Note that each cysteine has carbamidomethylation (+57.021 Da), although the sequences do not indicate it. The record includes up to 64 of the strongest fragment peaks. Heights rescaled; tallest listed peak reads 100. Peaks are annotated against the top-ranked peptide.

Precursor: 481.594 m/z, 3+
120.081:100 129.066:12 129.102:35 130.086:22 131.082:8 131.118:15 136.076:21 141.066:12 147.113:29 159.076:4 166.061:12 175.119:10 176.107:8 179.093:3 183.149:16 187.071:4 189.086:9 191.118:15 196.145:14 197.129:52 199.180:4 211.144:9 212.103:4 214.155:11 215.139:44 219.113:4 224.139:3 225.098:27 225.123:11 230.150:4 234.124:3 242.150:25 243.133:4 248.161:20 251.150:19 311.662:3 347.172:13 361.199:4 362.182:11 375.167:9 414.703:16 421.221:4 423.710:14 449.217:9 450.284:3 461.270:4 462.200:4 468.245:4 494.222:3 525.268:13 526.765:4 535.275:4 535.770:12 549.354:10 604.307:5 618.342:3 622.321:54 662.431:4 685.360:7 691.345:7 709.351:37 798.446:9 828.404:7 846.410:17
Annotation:
y1-H2O: 129.102
y1-NH3: 130.086
imm Y: 136.076
y1: 147.113
internal PGG: 212.103
a2: 215.139
b2-H2O: 225.123
y2-H2O: 230.150
b2: 243.133
y2: 248.161
y6++: 311.662
internal PGGY: 375.167
y8-H2O++: 414.703
y8++: 423.710
y4: 468.245
y5: 525.268
y10-H2O++: 535.275
y10-NH3++: 535.770
y6-H2O: 604.307
y6: 622.321
y7-H2O: 691.345
y7: 709.351
y8-H2O: 828.404
y8: 846.410
Proposed peptide: ELLQIHSPGGYTK
Probability correct: 99%
Modified residues: none | Elemental formula: C65H103N17O20 | Bonds covered: 8 of 12 | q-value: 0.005 | Measured neutral mass: 1441.760 Da

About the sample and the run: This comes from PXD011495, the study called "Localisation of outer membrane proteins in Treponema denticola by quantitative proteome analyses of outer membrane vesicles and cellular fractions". The origin of the sample is Treponema denticola ATCC 35405. Recorded for this sample: strain: ATCC 35405. The protein sample was treated with trypsin for digestion. Mass spectrometer Q Exactive, fragmentation HCD.